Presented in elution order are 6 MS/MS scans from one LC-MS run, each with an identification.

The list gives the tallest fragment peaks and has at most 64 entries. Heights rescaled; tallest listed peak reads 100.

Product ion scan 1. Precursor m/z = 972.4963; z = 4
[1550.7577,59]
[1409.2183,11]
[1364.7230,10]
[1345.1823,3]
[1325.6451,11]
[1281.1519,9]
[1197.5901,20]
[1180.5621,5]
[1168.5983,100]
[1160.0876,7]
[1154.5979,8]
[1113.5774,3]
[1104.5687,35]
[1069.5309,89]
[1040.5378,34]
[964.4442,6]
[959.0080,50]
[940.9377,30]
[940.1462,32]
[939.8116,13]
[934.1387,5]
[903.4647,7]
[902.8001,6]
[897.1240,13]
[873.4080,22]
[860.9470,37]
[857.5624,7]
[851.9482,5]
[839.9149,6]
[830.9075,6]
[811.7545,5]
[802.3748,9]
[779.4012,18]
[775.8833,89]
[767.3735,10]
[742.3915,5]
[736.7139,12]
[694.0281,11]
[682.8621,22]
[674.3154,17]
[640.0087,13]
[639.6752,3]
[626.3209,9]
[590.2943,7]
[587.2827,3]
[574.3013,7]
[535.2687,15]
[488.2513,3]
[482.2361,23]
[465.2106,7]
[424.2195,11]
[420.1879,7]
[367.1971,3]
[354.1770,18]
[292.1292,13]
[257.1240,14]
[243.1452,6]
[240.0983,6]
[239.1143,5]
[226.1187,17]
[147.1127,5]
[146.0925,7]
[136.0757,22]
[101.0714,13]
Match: RPLEQQQPHHIPTSAPVYQQPQQQPVAQSYGGYK at M+1
Assignment confidence: high
Next best: none found
Calculated mass: 3884.9347 Da
Neutral mass: 3885.956 Da (M+1 peak)
Explained peaks:
* 147.1127 = y(1)
* 367.1971 = y(3)
* 424.2195 = y(4)
* 587.2827 = y(5)
* 674.3154 = y(6)
* 802.3748 = y(7)
* 873.4080 = y(8)
* 1069.5309 = y(10)
* 535.2687 = y(10)^2+
* 1197.5901 = y(11)
* 1325.6451 = y(12)
* 1550.7577 = y(14)
* 775.8833 = y(14)^2+
* 839.9149 = y(15)^2+
* 626.3209 = b(10)^2+
* 1364.7230 = b(11)
* 682.8621 = b(11)^2+
* 860.9470 = b(15)^2+
* 574.3013 = b(15)^3+
* 959.0080 = b(17)^2+
* 639.6752 = b(17)^3+
* 1040.5378 = b(18)^2+
* 694.0281 = b(18)^3+
* 1104.5687 = b(19)^2+
* 736.7139 = b(19)^3+
* 1168.5983 = b(20)^2+
* 779.4012 = b(20)^3+
* 811.7545 = b(21)^3+
* 1281.1519 = b(22)^2+
* 1345.1823 = b(23)^2+
* 897.1240 = b(23)^3+
* 1409.2183 = b(24)^2+
* 939.8116 = b(24)^3+
* 1180.5621 = y(11)-17
* 590.2943 = y(11)-18^2+
* 767.3735 = y(14)-17^2+
* 830.9075 = y(15)-18^2+
* 851.9482 = b(15)-18^2+
* 1160.0876 = b(20)-17^2+
* 226.1187 = int(QP)
* 257.1240 = int(QQ)
* 292.1292 = int(YQ)
* 354.1770 = int(QQP)
* 420.1879 = int(YQQ)
* 482.2361 = int(QQQP)
* 488.2513 = int(PVYQ)
* 101.0714 = immonium Q
* 136.0757 = immonium Y
* 640.0087 = b(17)^3+ M+1
* 940.1462 = b(24)^3+ M+1

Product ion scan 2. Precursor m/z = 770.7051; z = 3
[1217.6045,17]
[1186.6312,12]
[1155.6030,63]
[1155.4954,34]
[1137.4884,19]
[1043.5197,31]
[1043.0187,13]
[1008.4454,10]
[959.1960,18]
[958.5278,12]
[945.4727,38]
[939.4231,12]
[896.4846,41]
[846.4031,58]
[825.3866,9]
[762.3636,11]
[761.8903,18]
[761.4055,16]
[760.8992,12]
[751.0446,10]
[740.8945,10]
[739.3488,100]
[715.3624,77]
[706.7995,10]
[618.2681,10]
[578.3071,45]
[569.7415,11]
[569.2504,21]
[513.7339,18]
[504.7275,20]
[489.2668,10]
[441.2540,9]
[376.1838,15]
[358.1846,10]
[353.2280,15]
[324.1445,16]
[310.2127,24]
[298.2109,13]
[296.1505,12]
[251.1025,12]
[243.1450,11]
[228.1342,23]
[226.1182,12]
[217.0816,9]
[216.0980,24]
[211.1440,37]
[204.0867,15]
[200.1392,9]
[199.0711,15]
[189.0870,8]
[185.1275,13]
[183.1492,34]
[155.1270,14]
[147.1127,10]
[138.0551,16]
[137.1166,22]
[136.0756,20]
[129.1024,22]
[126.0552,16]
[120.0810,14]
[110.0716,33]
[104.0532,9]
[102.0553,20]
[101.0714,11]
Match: SLHTNTNGNSEPLVMPEINDK
Assignment confidence: very high
Next best: none found
Calculated mass: 2309.0958 Da
Precursor error: -1.0 ppm
Neutral mass: 2309.093 Da
Explained peaks:
* 147.1127 = y(1)
* 376.1838 = y(3)
* 489.2668 = y(4)
* 715.3624 = y(6)
* 358.1846 = y(6)^2+
* 846.4031 = y(7)
* 945.4727 = y(8)
* 1155.6030 = y(10)
* 578.3071 = y(10)^2+
* 825.3866 = b(8)
* 939.4231 = b(9)
* 513.7339 = b(10)^2+
* 1155.4954 = b(11)
* 129.1024 = y(1)-18
* 1008.4454 = b(10)-18
* 504.7275 = b(10)-18^2+
* 1137.4884 = b(11)-18
* 569.2504 = b(11)-18^2+
* 569.7415 = b(11)-17^2+
* 618.2681 = b(12)-17^2+
* 310.2127 = int(PLV)
* 441.2540 = int(PLVM)
* 102.0553 = immonium E
* 104.0532 = immonium M
* 110.0716 = immonium H

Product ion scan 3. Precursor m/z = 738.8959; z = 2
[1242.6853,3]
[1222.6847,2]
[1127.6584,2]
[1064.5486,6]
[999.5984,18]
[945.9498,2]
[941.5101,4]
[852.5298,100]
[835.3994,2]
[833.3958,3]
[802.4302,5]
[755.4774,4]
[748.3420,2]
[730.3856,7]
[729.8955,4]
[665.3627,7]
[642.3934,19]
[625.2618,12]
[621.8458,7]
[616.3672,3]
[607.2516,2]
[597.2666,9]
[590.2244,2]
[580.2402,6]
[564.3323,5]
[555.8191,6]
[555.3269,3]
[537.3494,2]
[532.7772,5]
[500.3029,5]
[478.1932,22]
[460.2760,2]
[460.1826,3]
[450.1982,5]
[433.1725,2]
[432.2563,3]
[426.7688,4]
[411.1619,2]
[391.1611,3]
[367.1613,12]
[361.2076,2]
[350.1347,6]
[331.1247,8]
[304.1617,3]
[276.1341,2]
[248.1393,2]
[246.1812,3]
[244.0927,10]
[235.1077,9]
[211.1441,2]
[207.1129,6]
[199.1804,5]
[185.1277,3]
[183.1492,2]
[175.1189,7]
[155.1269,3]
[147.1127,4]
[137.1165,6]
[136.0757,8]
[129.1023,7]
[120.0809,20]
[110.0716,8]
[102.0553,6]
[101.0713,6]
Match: FSDQFPLPLKER
Assignment confidence: very high
Next best: none found
Calculated mass: 1475.7773 Da
Precursor error: -0.0 ppm
Neutral mass: 1475.777 Da
Explained peaks:
* 175.1189 = y(1)
* 304.1617 = y(2)
* 432.2563 = y(3)
* 642.3934 = y(5)
* 755.4774 = y(6)
* 852.5298 = y(7)
* 426.7688 = y(7)^2+
* 999.5984 = y(8)
* 500.3029 = y(8)^2+
* 1127.6584 = y(9)
* 564.3323 = y(9)^2+
* 1242.6853 = y(10)
* 621.8458 = y(10)^2+
* 665.3627 = y(11)^2+
* 235.1077 = b(2)
* 350.1347 = b(3)
* 478.1932 = b(4)
* 625.2618 = b(5)
* 835.3994 = b(7)
* 555.3269 = y(9)-18^2+
* 555.8191 = y(9)-17^2+
* 460.1826 = b(4)-18
* 607.2516 = b(5)-18
* 207.1129 = a(2)
* 450.1982 = a(4)
* 597.2666 = a(5)
* 729.8955 = precursor-18^2+
* 730.3856 = precursor-17^2+
* 183.1492 = int(PL-28)
* 211.1441 = int(PL)
* 244.0927 = int(DQ)
* 248.1393 = int(QF-28)
* 276.1341 = int(QF)
* 331.1247 = int(SDQ)
* 391.1611 = int(DQF)
* 101.0713 = immonium Q
* 102.0553 = immonium E
* 120.0809 = immonium F

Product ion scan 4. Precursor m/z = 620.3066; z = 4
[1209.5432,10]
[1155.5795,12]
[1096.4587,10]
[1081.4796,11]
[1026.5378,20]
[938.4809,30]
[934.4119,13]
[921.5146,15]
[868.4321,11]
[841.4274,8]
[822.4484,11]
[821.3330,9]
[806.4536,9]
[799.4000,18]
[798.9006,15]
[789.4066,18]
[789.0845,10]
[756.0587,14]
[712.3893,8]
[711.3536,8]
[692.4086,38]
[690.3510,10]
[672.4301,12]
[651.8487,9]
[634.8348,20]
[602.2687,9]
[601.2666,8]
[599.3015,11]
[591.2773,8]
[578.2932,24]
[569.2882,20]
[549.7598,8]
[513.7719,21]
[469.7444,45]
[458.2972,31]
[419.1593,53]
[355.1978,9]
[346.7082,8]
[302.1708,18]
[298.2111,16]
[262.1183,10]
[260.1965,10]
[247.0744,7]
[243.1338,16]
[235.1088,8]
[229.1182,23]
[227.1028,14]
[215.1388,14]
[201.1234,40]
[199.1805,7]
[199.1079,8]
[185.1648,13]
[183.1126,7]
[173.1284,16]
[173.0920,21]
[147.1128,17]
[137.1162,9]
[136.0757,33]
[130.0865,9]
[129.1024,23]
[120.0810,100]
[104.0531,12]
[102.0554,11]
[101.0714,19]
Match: IDDFKAEDFQIEGYNPHPTIK at M+1
Assignment confidence: high
Next best: none found
Calculated mass: 2476.1911 Da
Neutral mass: 2477.197 Da (M+1 peak)
Explained peaks:
* 147.1128 = y(1)
* 260.1965 = y(2)
* 458.2972 = y(4)
* 692.4086 = y(6)
* 346.7082 = y(6)^2+
* 806.4536 = y(7)
* 1026.5378 = y(9)
* 513.7719 = y(9)^2+
* 1155.5795 = y(10)
* 578.2932 = y(10)^2+
* 634.8348 = y(11)^2+
* 229.1182 = b(2)
* 690.3510 = b(6)
* 934.4119 = b(8)
* 1081.4796 = b(9)
* 1209.5432 = b(10)
* 129.1024 = y(1)-18
* 130.0865 = y(1)-17
* 569.2882 = y(10)-18^2+
* 201.1234 = a(2)
* 199.1079 = int(PT)
* 215.1388 = int(TI)
* 243.1338 = int(IE)
* 101.0714 = immonium Q
* 102.0554 = immonium E
* 120.0810 = immonium F
* 136.0757 = immonium Y

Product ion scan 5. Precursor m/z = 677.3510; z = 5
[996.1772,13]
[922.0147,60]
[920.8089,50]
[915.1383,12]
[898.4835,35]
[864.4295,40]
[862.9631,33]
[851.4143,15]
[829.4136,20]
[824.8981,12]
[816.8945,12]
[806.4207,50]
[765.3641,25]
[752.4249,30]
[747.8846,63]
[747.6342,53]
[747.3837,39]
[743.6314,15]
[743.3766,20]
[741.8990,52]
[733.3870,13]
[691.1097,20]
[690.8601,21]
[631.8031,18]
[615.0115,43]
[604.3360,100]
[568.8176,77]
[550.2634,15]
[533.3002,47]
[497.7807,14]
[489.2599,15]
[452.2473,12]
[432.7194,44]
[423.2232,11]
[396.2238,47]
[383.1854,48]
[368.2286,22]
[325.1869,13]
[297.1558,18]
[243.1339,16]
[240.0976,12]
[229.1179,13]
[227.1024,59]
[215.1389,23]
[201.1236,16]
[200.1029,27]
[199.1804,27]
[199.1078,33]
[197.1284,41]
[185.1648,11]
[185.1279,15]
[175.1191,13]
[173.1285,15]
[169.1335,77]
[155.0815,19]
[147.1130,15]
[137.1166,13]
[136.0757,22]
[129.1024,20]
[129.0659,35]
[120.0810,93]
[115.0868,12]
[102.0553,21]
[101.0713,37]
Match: AGAPVPEPPKEEQQQALEQFAAAAAHSTPVRR at M+1
Assignment confidence: high
Next best: none found
Calculated mass: 3380.7225 Da
Neutral mass: 3381.719 Da (M+1 peak)
Explained peaks:
* 175.1191 = y(1)
* 497.7807 = y(9)^2+
* 533.3002 = y(10)^2+
* 568.8176 = y(11)^2+
* 604.3360 = y(12)^2+
* 452.2473 = y(13)^3+
* 741.8990 = y(14)^2+
* 806.4207 = y(15)^2+
* 862.9631 = y(16)^2+
* 898.4835 = y(17)^2+
* 920.8089 = y(25)^3+
* 996.1772 = y(27)^3+
* 129.0659 = b(2)
* 200.1029 = b(3)
* 297.1558 = b(4)
* 396.2238 = b(5)
* 829.4136 = b(16)^2+
* 733.3870 = y(14)-17^2+
* 101.0713 = a(2)
* 368.2286 = a(5)
* 169.1335 = int(PV-28)
* 185.1279 = int(AL)
* 197.1284 = int(PV)
* 199.1078 = int(TP)
* 215.1389 = int(LE-28)
* 227.1024 = int(PE)
* 243.1339 = int(LE)
* 325.1869 = int(GAPV)
* 423.2232 = int(PVPE)
* 102.0553 = immonium E
* 120.0810 = immonium F

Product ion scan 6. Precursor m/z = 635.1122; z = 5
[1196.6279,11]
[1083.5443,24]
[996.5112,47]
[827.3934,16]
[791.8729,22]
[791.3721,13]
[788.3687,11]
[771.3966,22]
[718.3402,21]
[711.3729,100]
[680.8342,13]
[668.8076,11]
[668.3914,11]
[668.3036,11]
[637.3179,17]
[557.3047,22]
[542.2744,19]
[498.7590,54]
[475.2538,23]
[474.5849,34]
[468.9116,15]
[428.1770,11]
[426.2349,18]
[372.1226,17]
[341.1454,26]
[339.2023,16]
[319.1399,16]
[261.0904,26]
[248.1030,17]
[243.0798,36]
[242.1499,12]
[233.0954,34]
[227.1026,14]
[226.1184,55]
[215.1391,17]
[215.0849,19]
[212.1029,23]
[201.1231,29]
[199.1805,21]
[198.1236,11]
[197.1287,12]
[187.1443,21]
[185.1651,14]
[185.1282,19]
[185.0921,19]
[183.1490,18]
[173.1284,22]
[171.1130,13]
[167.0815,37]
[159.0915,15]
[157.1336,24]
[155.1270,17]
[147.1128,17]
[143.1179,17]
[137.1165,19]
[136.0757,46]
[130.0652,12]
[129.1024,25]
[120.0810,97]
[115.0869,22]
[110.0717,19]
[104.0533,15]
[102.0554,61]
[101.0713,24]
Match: EMEPLGWIHTQPNESPQLSPQDVTTHAK at M+1
Assignment confidence: high
Next best: none found
Calculated mass: 3169.5139 Da
Neutral mass: 3170.525 Da (M+1 peak)
Explained peaks:
* 147.1128 = y(1)
* 557.3047 = y(5)
* 771.3966 = y(7)
* 996.5112 = y(9)
* 498.7590 = y(9)^2+
* 1083.5443 = y(10)
* 542.2744 = y(10)^2+
* 1196.6279 = y(11)
* 711.3729 = y(13)^2+
* 474.5849 = y(13)^3+
* 261.0904 = b(2)
* 129.1024 = y(1)-18
* 201.1231 = y(2)-17
* 243.0798 = b(2)-18
* 372.1226 = b(3)-18
* 102.0554 = a(1)
* 233.0954 = a(2)
* 339.2023 = int(PQL)
* 341.1454 = int(PNE)
* 426.2349 = int(SPQL)
* 428.1770 = int(PNES)
* 101.0713 = immonium Q
* 104.0533 = immonium M
* 110.0717 = immonium H
* 159.0915 = immonium W

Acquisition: The biological source of the sample is Homo sapiens. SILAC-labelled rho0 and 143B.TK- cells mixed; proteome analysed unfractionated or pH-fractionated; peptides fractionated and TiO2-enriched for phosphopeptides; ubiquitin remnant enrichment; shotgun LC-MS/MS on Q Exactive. The sample: material: cells; strain: 143B.TK- and its rho0 derivative (mixed); method: SILAC labelling, Q Exactive; silac mix: rho0 cells versus parental 143B.TK- cells. Cleaved with trypsin. Fragmentation method: HCD.